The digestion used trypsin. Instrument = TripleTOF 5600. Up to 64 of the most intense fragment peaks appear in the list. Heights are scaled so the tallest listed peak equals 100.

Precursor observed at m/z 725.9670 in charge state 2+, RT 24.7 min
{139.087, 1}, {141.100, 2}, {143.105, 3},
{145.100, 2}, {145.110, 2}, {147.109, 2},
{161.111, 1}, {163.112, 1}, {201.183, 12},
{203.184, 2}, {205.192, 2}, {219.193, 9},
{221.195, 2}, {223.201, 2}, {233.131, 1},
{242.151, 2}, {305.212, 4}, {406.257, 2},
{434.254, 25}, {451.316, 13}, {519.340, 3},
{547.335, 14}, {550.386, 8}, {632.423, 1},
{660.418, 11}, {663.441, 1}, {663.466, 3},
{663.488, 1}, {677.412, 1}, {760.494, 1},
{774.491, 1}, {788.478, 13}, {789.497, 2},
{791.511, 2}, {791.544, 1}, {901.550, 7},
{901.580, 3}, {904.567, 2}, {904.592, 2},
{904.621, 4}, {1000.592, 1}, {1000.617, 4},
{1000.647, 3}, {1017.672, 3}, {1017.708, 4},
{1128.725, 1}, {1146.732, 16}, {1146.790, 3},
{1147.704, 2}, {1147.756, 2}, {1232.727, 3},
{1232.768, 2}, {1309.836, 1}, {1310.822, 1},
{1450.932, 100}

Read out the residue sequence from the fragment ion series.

The precursor ion at m/z 725.9670 carries charge 2+, so its neutral mass is 1449.919 Da.

y ions, from the C-terminus, starting at water plus a proton (19.018):
y1 451.316: +432.298 = K(+304.21)
y2 550.386: +99.070 = V
y3 663.466: +113.080 = L/I
y4 791.544: +128.078 = Q
y5 904.621: +113.077 = L/I
y6 1017.708: +113.087 = L/I
What is left from the last y ion to MH+: 433.22 = E with the terminal +304.21

b series, read from the N-terminus, starting from a proton (1.007):
b1 434.254: +433.247 = E with the terminal +304.21
b2 547.335: +113.081 = L/I
b3 660.418: +113.083 = L/I
b4 788.478: +128.060 = Q
b5 901.580: +113.102 = L/I
b6 1000.647: +99.067 = V
Delta mass, final b ion to full peptide (MH+ minus water): 432.27 = K(+304.21)

For the matched peptide, [iTRAQ8plex]-EILQIVK[iTRAQ8plex], the calculated mass is 1449.938 Da. Note that the steps do not separate L from I.

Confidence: 0.99
Labelled peaks:
* 305.212 = whole tag
* 406.257 = a1
* 434.254 = b1
* 451.316 = y1
* 519.340 = a2
* 547.335 = b2
* 550.386 = y2
* 632.423 = a3
* 660.418 = b3
* 663.466 = y3
* 774.491 = y4-NH3
* 788.478 = b4
* 791.544 = y4
* 901.580 = b5
* 904.621 = y5
* 1000.647 = b6
* 1017.708 = y6